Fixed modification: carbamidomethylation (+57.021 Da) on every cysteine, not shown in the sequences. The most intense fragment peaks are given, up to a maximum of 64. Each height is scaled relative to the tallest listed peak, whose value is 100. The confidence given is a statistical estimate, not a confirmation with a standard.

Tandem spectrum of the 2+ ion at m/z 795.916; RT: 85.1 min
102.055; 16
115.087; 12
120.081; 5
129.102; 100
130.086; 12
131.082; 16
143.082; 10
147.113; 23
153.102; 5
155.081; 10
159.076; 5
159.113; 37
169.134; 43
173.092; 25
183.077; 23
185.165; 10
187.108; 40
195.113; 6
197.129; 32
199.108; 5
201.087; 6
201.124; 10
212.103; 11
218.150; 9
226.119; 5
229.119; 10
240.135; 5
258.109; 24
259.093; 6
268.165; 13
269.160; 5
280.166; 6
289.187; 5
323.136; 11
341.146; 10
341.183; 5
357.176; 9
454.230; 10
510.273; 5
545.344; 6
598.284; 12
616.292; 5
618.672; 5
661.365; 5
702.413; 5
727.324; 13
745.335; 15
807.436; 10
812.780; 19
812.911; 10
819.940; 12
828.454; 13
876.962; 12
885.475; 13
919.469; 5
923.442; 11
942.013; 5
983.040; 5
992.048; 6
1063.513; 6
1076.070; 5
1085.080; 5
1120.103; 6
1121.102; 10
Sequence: SVLDLGSGCGATAIAAK
ID confidence: 0.90
Modifications: only the fixed ones
Calculated mass: 1589.8083 Da
Bond coverage: 7 of 16
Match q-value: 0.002
From protein: Electron transfer flavoprotein beta subunit lysine methyltransferase (Etfbkmt, Q80ZM3)
Protein's organism: Mus musculus
Residues the ladder does not order: S1-V2, L3-L5, G6-S7, G8-C9, G10-I14
Peak assignments: 147.11 [y(1)], 218.15 [y(2)], 289.19 [y(3)], 702.41 [y(8)], 919.47 [y(10)], 1063.51 [y(12)], 187.11 [b(2)], 129.10 [y(1)-H2O], 130.09 [y(1)-NH3], 201.12 [y(2)-NH3], 159.11 [a(2)]

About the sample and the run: Taxonomy: Mus musculus. The sample: fraction: SAX fraction pH 11. Proteins were proteolysed with trypsin. The technique used to fragment the peptides was HCD.